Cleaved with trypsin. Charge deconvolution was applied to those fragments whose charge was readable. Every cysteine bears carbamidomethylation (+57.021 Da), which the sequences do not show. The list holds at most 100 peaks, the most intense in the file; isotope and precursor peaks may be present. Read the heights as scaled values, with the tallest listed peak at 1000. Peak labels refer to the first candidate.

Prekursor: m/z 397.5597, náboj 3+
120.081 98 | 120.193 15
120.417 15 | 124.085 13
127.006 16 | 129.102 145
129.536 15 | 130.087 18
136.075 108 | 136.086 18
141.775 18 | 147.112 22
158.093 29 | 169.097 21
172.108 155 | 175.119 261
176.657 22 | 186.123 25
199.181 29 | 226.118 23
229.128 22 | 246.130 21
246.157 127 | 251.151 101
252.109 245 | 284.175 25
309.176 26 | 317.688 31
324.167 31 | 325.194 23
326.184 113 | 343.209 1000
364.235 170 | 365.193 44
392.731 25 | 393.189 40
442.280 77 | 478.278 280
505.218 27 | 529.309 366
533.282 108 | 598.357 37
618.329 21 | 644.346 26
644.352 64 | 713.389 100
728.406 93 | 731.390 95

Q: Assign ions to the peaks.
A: 175.12 = y1 +R; 246.16 = y2 +A; 343.21 = y3 +P; 172.11 = y3++; 442.28 = y4 +V; 529.31 = y5 +S; 713.39 = y7 +PS; 364.24 = b3 +IIH; 478.28 = b4 +N; 158.09 = y1-NH3; 229.13 = y2-NH3; 326.18 = y3-NH3; 644.35 = b6-H2O; 731.39 = b7-H2O; 199.18 = a2; 169.10 = int. PA; 251.15 = int. IH; 252.11 = int. HN; 365.19 = int. IHN

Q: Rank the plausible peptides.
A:
1. IIHNPSSVPAR	0.99

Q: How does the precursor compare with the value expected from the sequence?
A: From the calculated m/z, 397.5595, an error of +0.4 ppm follows.

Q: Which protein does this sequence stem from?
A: Titin homolog (LOC113500926, A0A7E5WB68, Trichoplusia ni), residues 1918 to 1928.

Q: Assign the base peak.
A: Assignment for m/z 343.209: y3, i.e. the last 3 residues (PAR), charge 1+.

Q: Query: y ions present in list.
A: y1, y2, y3, y4, y5 and y7.